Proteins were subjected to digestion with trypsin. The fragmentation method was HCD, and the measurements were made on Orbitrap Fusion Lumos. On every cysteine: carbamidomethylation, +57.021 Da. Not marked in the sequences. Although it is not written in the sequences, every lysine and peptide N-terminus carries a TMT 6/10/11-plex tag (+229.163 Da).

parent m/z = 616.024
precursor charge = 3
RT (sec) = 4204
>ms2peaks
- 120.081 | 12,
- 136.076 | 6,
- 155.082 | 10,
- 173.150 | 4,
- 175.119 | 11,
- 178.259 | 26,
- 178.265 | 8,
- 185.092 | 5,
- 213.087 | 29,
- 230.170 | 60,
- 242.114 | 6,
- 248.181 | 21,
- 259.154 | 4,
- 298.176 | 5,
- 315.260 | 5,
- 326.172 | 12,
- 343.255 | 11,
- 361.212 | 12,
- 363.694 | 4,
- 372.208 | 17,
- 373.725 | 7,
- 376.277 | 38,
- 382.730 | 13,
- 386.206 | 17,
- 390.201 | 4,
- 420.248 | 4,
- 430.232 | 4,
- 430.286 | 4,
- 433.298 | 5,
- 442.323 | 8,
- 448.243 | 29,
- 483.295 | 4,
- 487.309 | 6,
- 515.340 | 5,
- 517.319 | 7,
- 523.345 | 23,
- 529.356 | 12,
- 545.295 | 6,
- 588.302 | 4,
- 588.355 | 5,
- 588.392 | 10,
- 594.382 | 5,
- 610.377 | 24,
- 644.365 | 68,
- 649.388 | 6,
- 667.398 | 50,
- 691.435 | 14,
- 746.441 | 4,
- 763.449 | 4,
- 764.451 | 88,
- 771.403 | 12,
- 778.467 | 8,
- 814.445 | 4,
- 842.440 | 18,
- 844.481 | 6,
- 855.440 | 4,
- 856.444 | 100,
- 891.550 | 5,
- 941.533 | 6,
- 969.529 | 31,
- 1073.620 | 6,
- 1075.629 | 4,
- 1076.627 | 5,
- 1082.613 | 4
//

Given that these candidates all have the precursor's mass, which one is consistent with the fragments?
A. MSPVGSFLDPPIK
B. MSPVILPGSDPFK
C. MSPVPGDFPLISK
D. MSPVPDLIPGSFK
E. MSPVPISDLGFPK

Best fit: D

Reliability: high
Ion assignments: 856.444 b(6); 764.451 y(5); 644.365 b(4); 230.170 intact tag; 667.398 y(4); 376.277 y(1); 969.529 b(7); 213.087 internal PD; 448.243 b(2); 610.377 y(3); 523.345 y(2); 382.730 y(5)(2+); 326.172 internal PDL; 120.081 immonium F; 361.212 b(1); 155.082 internal PG; 373.725 y(5)-18(2+); 941.533 a(7); 545.295 b(3); 649.388 y(4)-18; 242.114 internal PGS; 185.092 internal SP; 746.441 y(5)-18; 1082.613 b(8); 430.232 b(2)-18; 420.248 a(2)